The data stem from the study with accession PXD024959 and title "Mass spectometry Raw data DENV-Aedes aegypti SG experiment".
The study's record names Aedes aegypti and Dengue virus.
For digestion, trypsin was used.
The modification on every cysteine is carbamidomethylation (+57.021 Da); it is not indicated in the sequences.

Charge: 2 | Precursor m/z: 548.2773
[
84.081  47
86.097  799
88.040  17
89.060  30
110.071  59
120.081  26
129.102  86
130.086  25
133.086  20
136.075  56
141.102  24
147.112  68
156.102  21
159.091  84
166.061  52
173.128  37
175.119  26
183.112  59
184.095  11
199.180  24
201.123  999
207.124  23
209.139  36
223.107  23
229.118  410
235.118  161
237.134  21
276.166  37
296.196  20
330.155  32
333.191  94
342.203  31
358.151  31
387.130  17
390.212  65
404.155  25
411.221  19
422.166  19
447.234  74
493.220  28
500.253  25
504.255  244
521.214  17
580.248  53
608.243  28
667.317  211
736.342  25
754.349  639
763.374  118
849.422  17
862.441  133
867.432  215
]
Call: DLISYGGGWK, 99%
Chemical formula: C51H74N12O15 | Error: +0.4 ppm | Cleavages seen: 8 of 9 | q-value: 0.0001 | Measured neutral mass: 1094.540 Da
Assignments: 84.081: immonium K-NH3; 86.097: immonium L/I; 88.040: a1; 129.102: y1-H2O; 130.086: y1-NH3; 136.075: immonium Y; 147.112: y1; 159.091: immonium W; 201.123: a2; 229.118: b2; 333.191: y2; 342.203: b3; 358.151: GGGW internal; 390.212: y3; 411.221: b4-H2O; 447.234: y4; 504.255: y5; 667.317: y6; 736.342: y7-H2O; 754.349: y7; 849.422: y8-H2O; 867.432: y8